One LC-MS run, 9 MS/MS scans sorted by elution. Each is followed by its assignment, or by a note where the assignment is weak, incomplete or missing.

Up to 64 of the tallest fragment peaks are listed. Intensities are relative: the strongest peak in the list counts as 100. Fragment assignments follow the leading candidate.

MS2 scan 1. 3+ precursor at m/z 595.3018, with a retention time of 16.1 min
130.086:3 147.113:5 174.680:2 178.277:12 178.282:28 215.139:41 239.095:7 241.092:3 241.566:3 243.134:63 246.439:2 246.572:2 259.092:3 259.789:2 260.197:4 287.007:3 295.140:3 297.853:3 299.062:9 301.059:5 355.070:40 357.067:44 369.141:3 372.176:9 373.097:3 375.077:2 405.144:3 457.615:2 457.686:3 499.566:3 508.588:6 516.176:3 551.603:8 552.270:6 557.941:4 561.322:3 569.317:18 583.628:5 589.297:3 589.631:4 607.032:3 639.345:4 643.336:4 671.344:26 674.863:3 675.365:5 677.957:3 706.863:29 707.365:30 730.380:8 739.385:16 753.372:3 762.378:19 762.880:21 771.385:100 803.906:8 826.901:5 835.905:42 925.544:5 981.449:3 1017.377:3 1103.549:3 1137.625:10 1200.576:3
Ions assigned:
* 147.113 = y1
* 260.197 = y2
* 561.322 = y5
* 925.544 = y8
* 1137.625 = y10
* 569.317 = y10(2+)
* 671.344 = y12(2+)
* 706.863 = y13(2+)
* 771.385 = y14(2+)
* 835.905 = y15(2+)
* 243.134 = b2
* 372.176 = b3
* 130.086 = y1-NH3
* 639.345 = y12-CH4SO(2+)
* 674.863 = y13-CH4SO(2+)
* 739.385 = y14-CH4SO(2+)
* 762.378 = y14-H2O(2+)
* 803.906 = y15-CH4SO(2+)
* 826.901 = y15-H2O(2+)
* 215.139 = a2
* 589.297 = prec-H2O(3+)
* 589.631 = prec-NH3(3+)
* 259.092 = EE internal
* 405.144 = EAGM(+15.99) internal
* 675.365 = y13-CH4SO(2+)+i
* 707.365 = y13(2+)+i
* 762.880 = y14-H2O(2+)+i
Leading candidate: IEEAGM(+15.99)PDHVKETALK
Posterior probability: 99%
Competing matches: none
Theoretical neutral mass: 1782.8822 Da
Explained intensity: 66%
Cleavages seen: 9 of 15
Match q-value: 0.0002
Order taken from the database: G5-M6, P7-D8, H9-K11, E12-A14

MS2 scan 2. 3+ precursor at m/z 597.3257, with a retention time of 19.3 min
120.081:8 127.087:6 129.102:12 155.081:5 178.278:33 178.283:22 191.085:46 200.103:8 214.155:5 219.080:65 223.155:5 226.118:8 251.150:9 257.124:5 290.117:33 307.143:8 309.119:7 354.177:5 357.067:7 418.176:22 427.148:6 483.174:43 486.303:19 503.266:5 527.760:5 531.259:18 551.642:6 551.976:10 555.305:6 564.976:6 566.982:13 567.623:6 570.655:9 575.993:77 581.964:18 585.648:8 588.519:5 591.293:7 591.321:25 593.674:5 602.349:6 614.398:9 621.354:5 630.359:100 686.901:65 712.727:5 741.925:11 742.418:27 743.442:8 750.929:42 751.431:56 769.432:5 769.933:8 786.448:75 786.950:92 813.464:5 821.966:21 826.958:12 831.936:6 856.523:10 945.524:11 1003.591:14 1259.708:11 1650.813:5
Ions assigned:
* 486.303 = y5
* 614.398 = y6
* 743.442 = y7
* 856.523 = y8
* 1003.591 = y9
* 1259.708 = y12
* 630.359 = y12(2+)
* 686.901 = y13(2+)
* 750.929 = y14(2+)
* 786.448 = y15(2+)
* 821.966 = y16(2+)
* 219.080 = b2
* 290.117 = b3
* 418.176 = b4
* 531.259 = b5
* 129.102 = y1-H2O
* 621.354 = y12-H2O(2+)
* 741.925 = y14-H2O(2+)
* 742.418 = y14-NH3(2+)
* 155.081 = b2-CH4SO
* 226.118 = b3-CH4SO
* 354.177 = b4-CH4SO
* 191.085 = a2
* 503.266 = a5
* 575.993 = prec-CH4SO(3+)
* 591.321 = prec-H2O(3+)
* 200.103 = AQ internal
* 257.124 = GAQ internal
* 120.081 = immonium F
* 751.431 = y14(2+)+i
* 786.950 = y15(2+)+i
Leading candidate: M(+15.99)AAQIGAQFLEKPKGGK
Posterior probability: 99%
Competing matches: none
Theoretical neutral mass: 1788.9556 Da
Explained intensity: 74%
Cleavages seen: 10 of 16
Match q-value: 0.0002
Order taken from the database: G6-Q8, P13-K17

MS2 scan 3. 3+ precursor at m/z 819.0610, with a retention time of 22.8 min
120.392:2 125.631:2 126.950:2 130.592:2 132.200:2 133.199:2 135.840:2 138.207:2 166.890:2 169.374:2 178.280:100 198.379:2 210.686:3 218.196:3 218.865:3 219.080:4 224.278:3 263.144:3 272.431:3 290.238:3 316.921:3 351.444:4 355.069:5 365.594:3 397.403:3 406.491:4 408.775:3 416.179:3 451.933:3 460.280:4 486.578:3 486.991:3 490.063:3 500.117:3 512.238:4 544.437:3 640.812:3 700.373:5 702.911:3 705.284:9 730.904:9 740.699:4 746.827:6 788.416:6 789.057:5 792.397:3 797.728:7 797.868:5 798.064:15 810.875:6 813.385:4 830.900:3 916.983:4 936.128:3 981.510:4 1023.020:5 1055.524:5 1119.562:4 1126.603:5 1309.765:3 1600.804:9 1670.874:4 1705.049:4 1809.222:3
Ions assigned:
* 730.904 = y13(2+)
* 788.416 = y14(2+)
* 916.983 = y17(2+)
* 981.510 = y18(2+)
* 219.080 = b2
* 797.728 = prec-CH4SO(3+)
* 813.385 = prec-NH3(3+)
* 798.064 = prec-CH4SO(3+)+i
Leading candidate: M(+15.99)AQM(+15.99)EGTVDAPIGRHPDSIIER
Posterior probability: 60%
Competing matches: none

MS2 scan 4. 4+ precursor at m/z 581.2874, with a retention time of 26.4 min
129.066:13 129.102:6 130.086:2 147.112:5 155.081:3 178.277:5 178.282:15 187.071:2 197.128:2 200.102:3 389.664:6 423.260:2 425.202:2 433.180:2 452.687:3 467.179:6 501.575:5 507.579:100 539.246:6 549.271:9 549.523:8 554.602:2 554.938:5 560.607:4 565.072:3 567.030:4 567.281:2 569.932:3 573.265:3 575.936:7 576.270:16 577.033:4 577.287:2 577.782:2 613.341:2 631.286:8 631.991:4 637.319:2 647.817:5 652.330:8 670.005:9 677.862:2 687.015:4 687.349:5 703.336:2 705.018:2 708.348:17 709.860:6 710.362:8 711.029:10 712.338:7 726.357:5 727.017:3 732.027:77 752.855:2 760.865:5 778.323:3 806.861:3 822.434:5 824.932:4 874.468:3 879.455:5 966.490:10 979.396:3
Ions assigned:
* 147.112 = y1
* 423.260 = y3
* 709.860 = y11(2+)
* 631.991 = y15(3+)
* 670.005 = y16(3+)
* 708.348 = y17(3+)
* 732.027 = y18(3+)
* 549.271 = y18(4+)
* 567.030 = y19(4+)
* 129.066 = b2
* 200.102 = b3
* 129.102 = y1-H2O
* 130.086 = y1-NH3
* 652.330 = y10-H2O(2+)
* 677.862 = y11-CH4SO(2+)
* 577.033 = prec-NH3(4+)
* 549.523 = y18(4+)+i
* 567.281 = y19(4+)+i
* 577.287 = prec-NH3(4+)+i
* 710.362 = y11(2+)+i
Leading candidate: GAADNM(+15.99)VTKPFLHQM(+15.99)PEYLK
Posterior probability: 90%
Competing matches: none
Theoretical neutral mass: 2321.1184 Da
Explained intensity: 39%
Cleavages seen: 8 of 19
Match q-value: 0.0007
Order taken from the database: M6-K9, P10-E17, Y18-L19

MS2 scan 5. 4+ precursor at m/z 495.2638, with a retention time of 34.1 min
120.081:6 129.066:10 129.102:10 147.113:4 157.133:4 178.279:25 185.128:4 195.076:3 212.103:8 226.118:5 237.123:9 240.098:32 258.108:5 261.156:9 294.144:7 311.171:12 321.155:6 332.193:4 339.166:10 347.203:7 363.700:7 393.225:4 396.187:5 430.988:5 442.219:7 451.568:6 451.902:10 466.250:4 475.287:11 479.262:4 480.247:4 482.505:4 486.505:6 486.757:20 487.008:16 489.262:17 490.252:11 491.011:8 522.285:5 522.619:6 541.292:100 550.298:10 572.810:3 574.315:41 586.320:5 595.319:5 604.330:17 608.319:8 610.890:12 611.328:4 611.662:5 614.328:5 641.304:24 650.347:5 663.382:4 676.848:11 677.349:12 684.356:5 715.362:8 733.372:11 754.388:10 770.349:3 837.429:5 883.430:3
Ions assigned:
* 147.113 = y1
* 261.156 = y2
* 332.193 = y3
* 479.262 = y4
* 550.298 = y5
* 663.382 = y6
* 837.429 = y7
* 608.319 = y11(2+)
* 676.848 = y12(2+)
* 451.568 = y12(3+)
* 489.262 = y13(3+)
* 522.285 = y14(3+)
* 541.292 = y15(3+)
* 574.315 = y16(3+)
* 430.988 = y16(4+)
* 258.108 = b2
* 129.102 = y1-H2O
* 240.098 = b2-H2O
* 339.166 = b3-H2O
* 396.187 = b4-H2O
* 491.011 = prec-NH3(4+)
* 157.133 = IA-CO internal
* 185.128 = IA internal
* 120.081 = immonium F
* 522.619 = y14(3+)+i
* 677.349 = y12(2+)+i
Leading candidate: EQVGVIHGIAHC[+71.0371]IAFANK
Posterior probability: 90%
Competing matches: none

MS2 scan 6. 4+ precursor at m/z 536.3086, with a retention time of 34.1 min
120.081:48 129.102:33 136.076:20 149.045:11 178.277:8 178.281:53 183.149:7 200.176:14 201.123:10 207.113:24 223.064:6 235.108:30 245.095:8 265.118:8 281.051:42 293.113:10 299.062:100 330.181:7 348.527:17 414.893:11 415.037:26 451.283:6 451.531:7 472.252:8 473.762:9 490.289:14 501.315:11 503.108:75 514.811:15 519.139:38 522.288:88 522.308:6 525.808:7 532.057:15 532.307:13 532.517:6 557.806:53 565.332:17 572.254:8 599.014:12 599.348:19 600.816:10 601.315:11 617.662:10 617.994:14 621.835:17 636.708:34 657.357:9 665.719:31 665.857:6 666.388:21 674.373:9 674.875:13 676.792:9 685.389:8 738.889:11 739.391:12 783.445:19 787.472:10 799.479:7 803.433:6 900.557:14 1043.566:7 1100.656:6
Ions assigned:
* 501.315 = y4
* 799.479 = y8
* 473.762 = y9(2+)
* 1043.566 = y10
* 522.288 = y10(2+)
* 348.527 = y10(3+)
* 557.806 = y11(2+)
* 621.835 = y12(2+)
* 414.893 = y12(3+)
* 783.445 = y15(2+)
* 565.332 = y16(3+)
* 599.014 = y17(3+)
* 636.708 = y18(3+)
* 665.719 = y19(3+)
* 235.108 = b2
* 787.472 = b7
* 900.557 = b8
* 514.811 = b9(2+)
* 490.289 = y10-CH4SO(2+)
* 525.808 = y11-CH4SO(2+)
* 330.181 = b3-H2O
* 657.357 = b6-NH3
* 207.113 = a2
* 532.057 = prec-NH3(4+)
* 201.123 = SL internal
* 245.095 = PM(+15.99) internal
* 120.081 = immonium F
* 532.307 = prec-NH3(4+)+i
* 599.348 = y17(3+)+i
Leading candidate: FSLTKPIIQAPM(+15.99)AGGITKPR
Posterior probability: 99%
Competing matches: none
Theoretical neutral mass: 2141.2031 Da
Explained intensity: 47%
Cleavages seen: 12 of 19
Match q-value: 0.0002
Order taken from the database: P6-I7, A13-I16, T17-R20

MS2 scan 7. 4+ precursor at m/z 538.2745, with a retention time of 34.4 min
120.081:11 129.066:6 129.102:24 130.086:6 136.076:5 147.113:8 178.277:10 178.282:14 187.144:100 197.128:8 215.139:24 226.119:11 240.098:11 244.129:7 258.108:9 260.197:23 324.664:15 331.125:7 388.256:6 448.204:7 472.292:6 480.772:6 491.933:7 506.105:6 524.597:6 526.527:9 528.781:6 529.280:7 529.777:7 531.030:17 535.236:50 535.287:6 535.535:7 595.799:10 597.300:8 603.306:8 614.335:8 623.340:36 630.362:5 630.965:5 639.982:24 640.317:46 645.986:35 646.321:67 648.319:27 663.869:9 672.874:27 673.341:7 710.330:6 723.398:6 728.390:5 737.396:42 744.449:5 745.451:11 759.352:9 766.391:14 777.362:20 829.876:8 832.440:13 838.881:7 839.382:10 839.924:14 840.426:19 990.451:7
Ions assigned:
* 147.113 = y1
* 260.197 = y2
* 990.451 = y8
* 673.341 = y11(2+)
* 766.391 = y13(2+)
* 839.924 = y14(2+)
* 645.986 = y16(3+)
* 215.139 = b2
* 630.965 = b16(3+)
* 129.102 = y1-H2O
* 130.086 = y1-NH3
* 197.128 = b2-H2O
* 187.144 = a2
* 120.081 = immonium F
* 136.076 = immonium Y
* 646.321 = y16(3+)+i
* 840.426 = y14(2+)+i
Leading candidate: TIEQFSVNKLDYEAHDIK
Posterior probability: 90%
Competing matches: none
Theoretical neutral mass: 2149.0691 Da
Explained intensity: 39%
Cleavages seen: 7 of 17
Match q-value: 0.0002
Order taken from the database: T1-I2, E3-Q4, S6-V7, N8-L10, D11-D16

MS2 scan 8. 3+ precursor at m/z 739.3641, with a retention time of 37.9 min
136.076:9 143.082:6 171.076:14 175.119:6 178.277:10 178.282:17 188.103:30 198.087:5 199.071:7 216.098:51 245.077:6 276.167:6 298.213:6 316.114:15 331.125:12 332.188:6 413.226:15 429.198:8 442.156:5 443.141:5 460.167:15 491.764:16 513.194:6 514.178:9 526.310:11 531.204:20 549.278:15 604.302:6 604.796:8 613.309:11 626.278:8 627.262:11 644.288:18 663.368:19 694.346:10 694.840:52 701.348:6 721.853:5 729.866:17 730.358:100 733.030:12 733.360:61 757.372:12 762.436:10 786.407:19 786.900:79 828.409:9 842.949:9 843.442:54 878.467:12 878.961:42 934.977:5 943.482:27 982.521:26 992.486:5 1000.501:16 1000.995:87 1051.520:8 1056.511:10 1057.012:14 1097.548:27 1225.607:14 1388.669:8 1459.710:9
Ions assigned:
* 175.119 = y1
* 276.167 = y2
* 413.226 = y3
* 526.310 = y4
* 663.368 = y5
* 332.188 = y5(2+)
* 762.436 = y6
* 982.521 = y8
* 491.764 = y8(2+)
* 694.346 = y11(2+)
* 729.866 = y12(2+)
* 786.407 = y13(2+)
* 842.949 = y14(2+)
* 878.467 = y15(2+)
* 1000.501 = y17(2+)
* 216.098 = b2
* 331.125 = b3
* 460.167 = b4
* 531.204 = b5
* 644.288 = b6
* 757.372 = b7
* 828.409 = b8
* 604.302 = y10-NH3(2+)
* 198.087 = b2-H2O
* 199.071 = b2-NH3
* 442.156 = b4-H2O
* 443.141 = b4-NH3
* 513.194 = b5-H2O
* 514.178 = b5-NH3
* 626.278 = b6-H2O
* 627.262 = b6-NH3
* 188.103 = a2
* 733.030 = prec-H2O(3+)
* 733.360 = prec-NH3(3+)
* 245.077 = DE internal
* 298.213 = ALL internal
* 316.114 = DEA internal
* 429.198 = DEAL internal
* 136.076 = immonium Y
* 878.961 = y15(2+)+i
* 1000.995 = y17(2+)+i
Leading candidate: NTDEALLAYQNGYVHLHTR selected as M+1
Posterior probability: 90%
Competing matches: none
Theoretical neutral mass: 2214.0818 Da
Explained intensity: 57%
Cleavages seen: 14 of 18
Order taken from the database: N1-T2, Y9-N11, G12-Y13

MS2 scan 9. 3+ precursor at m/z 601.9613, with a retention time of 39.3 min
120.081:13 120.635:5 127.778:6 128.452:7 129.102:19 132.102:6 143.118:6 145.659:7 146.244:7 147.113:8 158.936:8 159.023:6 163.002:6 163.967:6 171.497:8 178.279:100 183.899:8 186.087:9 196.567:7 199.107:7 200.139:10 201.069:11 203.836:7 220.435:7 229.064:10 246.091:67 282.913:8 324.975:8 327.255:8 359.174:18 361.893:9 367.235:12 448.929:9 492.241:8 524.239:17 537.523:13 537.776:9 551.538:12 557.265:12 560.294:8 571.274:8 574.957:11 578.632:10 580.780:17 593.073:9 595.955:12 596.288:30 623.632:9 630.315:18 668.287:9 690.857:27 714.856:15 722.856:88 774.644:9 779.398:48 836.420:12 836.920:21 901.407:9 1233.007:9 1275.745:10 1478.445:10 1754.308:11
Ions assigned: -
Leading candidate: unassigned

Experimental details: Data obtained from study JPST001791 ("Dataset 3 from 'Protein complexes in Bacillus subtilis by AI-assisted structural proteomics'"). Sample source (organism): Bacillus subtilis subsp. subtilis str. 168. Cells crosslinked in suspension with DSSO, lysed; soluble proteome fractionated by protein SEC into pools; tryptic digestion; crosslinked peptides enriched by SCX and separated by peptide SEC; Orbitrap Fusion Lumos or Q Exactive HF LC-MS/MS. Experimental condition: strain: 168; material: cells, soluble proteome; treatment: in-cell crosslinking with DSSO; extract: crosslinked peptides enriched by cation exchange and size exclusion chromatography. Digestion enzyme: trypsin. These spectra were measured on Orbitrap Fusion Lumos.